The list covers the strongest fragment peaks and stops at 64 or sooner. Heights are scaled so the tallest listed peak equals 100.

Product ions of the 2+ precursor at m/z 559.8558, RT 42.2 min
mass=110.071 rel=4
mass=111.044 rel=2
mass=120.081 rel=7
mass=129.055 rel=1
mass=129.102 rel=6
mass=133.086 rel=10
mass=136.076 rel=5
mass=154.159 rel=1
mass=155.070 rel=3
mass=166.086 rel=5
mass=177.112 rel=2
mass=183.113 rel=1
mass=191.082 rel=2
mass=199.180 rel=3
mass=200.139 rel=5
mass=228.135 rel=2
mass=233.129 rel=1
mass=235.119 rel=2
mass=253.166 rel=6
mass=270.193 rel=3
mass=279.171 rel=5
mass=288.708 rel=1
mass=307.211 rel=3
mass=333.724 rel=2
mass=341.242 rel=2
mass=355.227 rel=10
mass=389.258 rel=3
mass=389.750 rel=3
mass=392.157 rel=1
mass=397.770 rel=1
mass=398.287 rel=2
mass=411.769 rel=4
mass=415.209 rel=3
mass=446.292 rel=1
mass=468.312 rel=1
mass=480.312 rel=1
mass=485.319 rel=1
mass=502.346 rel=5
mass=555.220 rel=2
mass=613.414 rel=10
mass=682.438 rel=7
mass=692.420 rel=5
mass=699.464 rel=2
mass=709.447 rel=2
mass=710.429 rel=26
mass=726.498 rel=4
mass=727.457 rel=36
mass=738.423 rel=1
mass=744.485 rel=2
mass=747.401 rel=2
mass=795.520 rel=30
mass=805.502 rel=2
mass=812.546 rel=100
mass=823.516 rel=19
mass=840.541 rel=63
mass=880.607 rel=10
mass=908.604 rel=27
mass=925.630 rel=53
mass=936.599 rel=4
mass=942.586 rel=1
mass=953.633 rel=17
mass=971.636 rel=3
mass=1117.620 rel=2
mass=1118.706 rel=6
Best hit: IRKSKNILF
Estimated confidence: 0.99
Modifications: none | Bond coverage: 7 of 8 | Observed mass: 1117.697 Da
Fragment assignments:
| m/z | ion |
|---|---|
| 166.086 | y1 |
| 279.171 | y2 |
| 270.193 | b2 |
| 398.287 | b3 |
| 485.319 | b4 |
| 613.414 | b5 |
| 307.211 | b5^2 |
| 727.457 | b6 |
| 840.541 | b7 |
| 953.633 | b8 |
| 253.166 | b2-NH3 |
| 709.447 | b6-H2O |
| 710.429 | b6-NH3 |
| 355.227 | b6-H2O^2 |
| 823.516 | b7-NH3 |
| 411.769 | b7-H2O^2 |
| 936.599 | b8-NH3 |
| 468.312 | b8-H2O^2 |
| 699.464 | a6 |
| 812.546 | a7 |
| 925.630 | a8 |
| 1118.706 | precursor |
| 200.139 | internal-NI-CO |
| 228.135 | internal-NI |
| 120.081 | imm(F) |

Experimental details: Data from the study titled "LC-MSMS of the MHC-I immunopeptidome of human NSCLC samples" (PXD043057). Taxon: Homo sapiens. The sample: material: lung tumor tissue; clinical group: non-small cell lung carcinoma; extract: MHC class I immunoprecipitation (W6/32), eluted peptides. The analysis was done without digesting the sample with a protease. Recorded on orbitrap.